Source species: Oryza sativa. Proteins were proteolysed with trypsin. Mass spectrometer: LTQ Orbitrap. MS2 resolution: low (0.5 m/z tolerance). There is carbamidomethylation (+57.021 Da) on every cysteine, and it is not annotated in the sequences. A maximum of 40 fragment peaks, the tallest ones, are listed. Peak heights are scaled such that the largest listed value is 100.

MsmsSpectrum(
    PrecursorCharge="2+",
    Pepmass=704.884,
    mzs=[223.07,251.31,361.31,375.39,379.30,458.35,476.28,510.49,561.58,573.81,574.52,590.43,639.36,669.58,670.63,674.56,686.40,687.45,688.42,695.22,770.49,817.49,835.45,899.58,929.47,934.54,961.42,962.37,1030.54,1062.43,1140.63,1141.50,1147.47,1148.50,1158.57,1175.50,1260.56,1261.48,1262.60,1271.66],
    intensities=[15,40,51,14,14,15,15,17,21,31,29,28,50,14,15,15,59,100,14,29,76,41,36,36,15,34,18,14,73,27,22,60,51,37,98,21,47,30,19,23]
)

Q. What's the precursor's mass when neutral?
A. 1407.753 Da, found by subtracting 1.00728 from the m/z and multiplying the difference by 2.

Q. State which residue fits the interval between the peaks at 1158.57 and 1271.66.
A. Delta = 113.09; match: leucine or isoleucine (L/I) (residue mass 113.08).

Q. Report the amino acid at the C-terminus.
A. Lysine, written K.

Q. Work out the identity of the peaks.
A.
a2 223.07
b2 251.31
b3-H2O 361.31
b3 379.30
y4-NH3 458.35
b4 510.49
y5 574.52
b5 639.36
y7 770.49
b7-H2O 817.49
b7 835.45
y8 899.58
b8 934.54
y9 1030.54
b9 1062.43
y10-H2O 1140.63
y10 1158.57
b10 1175.50
y11 1271.66

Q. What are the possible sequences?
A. HLQMEPVVQLSK [0.99]

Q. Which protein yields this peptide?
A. Probable protein NAP1 (NAP1, Q6ZBH9), residues 51 to 62; the same sequence is also encoded elsewhere (other genes: 1).

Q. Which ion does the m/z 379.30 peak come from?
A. The peak at m/z 379.30 is b3: the first 3 residues (HLQ), charge 1+.